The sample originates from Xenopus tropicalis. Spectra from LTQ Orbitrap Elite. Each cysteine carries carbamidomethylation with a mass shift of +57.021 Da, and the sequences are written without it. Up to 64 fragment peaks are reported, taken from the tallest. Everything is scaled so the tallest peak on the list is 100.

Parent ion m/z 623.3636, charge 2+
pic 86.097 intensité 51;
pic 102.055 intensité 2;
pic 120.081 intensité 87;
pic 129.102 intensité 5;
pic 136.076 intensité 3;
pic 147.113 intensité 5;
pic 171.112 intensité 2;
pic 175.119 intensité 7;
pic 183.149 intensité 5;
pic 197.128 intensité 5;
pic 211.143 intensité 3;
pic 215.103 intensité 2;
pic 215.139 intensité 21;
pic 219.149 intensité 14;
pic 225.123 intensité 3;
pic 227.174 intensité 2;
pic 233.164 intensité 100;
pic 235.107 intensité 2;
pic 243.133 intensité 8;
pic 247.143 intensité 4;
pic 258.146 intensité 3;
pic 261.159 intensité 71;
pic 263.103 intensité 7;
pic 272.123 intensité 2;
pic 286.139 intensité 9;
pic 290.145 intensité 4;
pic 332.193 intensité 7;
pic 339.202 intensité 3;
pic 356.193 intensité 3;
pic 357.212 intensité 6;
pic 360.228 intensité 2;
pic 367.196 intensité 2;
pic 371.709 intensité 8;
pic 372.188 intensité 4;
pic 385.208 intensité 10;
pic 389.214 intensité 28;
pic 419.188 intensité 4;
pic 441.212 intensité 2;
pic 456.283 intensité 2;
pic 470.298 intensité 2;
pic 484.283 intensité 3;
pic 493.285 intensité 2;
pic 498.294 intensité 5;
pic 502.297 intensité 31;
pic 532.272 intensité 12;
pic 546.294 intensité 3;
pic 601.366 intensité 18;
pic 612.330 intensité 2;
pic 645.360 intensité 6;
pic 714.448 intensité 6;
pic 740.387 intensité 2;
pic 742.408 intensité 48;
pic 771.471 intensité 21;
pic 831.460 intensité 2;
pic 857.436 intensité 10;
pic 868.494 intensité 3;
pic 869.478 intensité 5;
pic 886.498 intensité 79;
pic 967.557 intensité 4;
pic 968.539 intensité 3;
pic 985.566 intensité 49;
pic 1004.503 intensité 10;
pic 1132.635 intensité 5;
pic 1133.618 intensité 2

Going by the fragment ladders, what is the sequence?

The precursor is at m/z 623.3636, its charge is 2+, and its neutral mass is 1244.713 Da.

y series | from C-terminus | start H2O + H+ (19.018):
y1 147.113: +128.095 = K
y3 332.193: +185.080 = tentatively A + N, or G + Q, order unknown
y4 389.214: +57.021 = G
y5 502.297: +113.083 = L/I
y6 601.366: +99.069 = V
y7 714.448: +113.082 = L/I
y8 771.471: +57.023 = G
y9 886.498: +115.027 = a gap consistent with D
y10 985.566: +99.068 = V
y11 1132.635: +147.069 = F
Step from the final y ion to the whole peptide (MH+): 113.08 = L/I

Here is the b series, read from the N-terminus and starting from a proton (1.007):
b2 261.159: +260.152 = tentatively F + L/I, order unknown
b3 360.228: +99.069 = V
b5 532.272: +172.044 = tentatively D + G, order unknown
b6 645.360: +113.088 = L/I

Partial sequence: LFV(115.027 Da)GLVLG(185.080 Da)K. Each L may be isoleucine.

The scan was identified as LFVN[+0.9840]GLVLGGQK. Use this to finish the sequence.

N[+0.9840] accounts for the 115.027 gap (calc. 115.027).
GQ accounts for the 185.080 gap (calc. 185.080).
Its calculated mass is 1244.713 Da, and the precursor gives 1244.713.

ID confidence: high
Identified fragments: [(86.097, "Imm-L/I"), (120.081, "Imm-F"), (129.102, "y1-H2O"), (147.113, "y1"), (171.112, "int GL"), (215.103, "int VN[+0.9840]"), (219.149, "int FV-CO"), (233.164, "a2"), (247.143, "int FV"), (258.146, "y2-NH3"), (261.159, "b2"), (272.123, "int VN[+0.9840]G"), (286.139, "int N[+0.9840]GL"), (332.193, "y3"), (356.193, "int LGGQ"), (360.228, "b3"), (372.188, "y4-NH3"), (385.208, "int VN[+0.9840]GL"), (389.214, "y4"), (419.188, "int FVN[+0.9840]G"), (493.285, "y10(2+)"), (502.297, "y5"), (532.272, "b5"), (601.366, "y6"), (645.360, "b6"), (714.448, "y7"), (771.471, "y8"), (869.478, "y9-NH3"), (886.498, "y9"), (968.539, "y10-NH3"), (985.566, "y10"), (1132.635, "y11")]